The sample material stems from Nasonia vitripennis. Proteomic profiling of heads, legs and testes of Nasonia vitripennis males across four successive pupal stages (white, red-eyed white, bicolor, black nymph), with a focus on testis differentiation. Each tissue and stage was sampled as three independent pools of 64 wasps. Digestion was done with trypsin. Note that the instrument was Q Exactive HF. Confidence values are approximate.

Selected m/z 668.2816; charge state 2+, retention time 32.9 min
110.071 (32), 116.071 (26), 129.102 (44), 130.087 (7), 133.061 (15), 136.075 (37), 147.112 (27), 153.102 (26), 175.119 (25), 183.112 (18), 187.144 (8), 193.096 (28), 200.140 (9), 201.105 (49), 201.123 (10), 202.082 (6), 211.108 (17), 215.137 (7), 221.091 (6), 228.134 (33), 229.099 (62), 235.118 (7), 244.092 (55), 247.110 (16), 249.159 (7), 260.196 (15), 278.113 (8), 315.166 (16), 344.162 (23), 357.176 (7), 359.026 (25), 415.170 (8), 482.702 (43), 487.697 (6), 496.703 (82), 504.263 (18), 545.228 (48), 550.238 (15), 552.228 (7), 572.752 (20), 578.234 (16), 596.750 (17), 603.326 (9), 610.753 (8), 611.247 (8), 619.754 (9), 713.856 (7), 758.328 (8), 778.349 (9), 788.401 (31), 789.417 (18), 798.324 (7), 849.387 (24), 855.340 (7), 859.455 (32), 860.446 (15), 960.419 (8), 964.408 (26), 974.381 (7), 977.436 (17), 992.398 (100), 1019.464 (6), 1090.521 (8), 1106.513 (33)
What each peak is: [(116.071, "y1"), (247.110, "y2"), (344.162, "y3"), (758.328, "y7"), (221.091, "b2"), (278.113, "b3"), (578.234, "b5"), (798.324, "b7"), (855.340, "b8"), (992.398, "b9"), (496.703, "b9²⁺"), (545.228, "b10²⁺"), (610.753, "b11²⁺"), (229.099, "y2-H2O"), (974.381, "b9-H2O"), (487.697, "b9-H2O²⁺"), (193.096, "a2"), (550.238, "a5"), (964.408, "a9"), (415.170, "int(GYHG)"), (110.071, "imm H"), (136.075, "imm Y")]
Match: GYGYHGYGHPMP (98%)
Mods: none; Chemical formula: C62H78N16O16S; Explained intensity: 43%; Bond coverage: 8 of 11; Protein match: Uncharacterized protein (100118531, A0A7M6UVR8); Location: 187-198; Peptide ends: one end was not made by the enzyme; Order not shown by the fragments: G1-Y2, Y4-H5, G6-Y7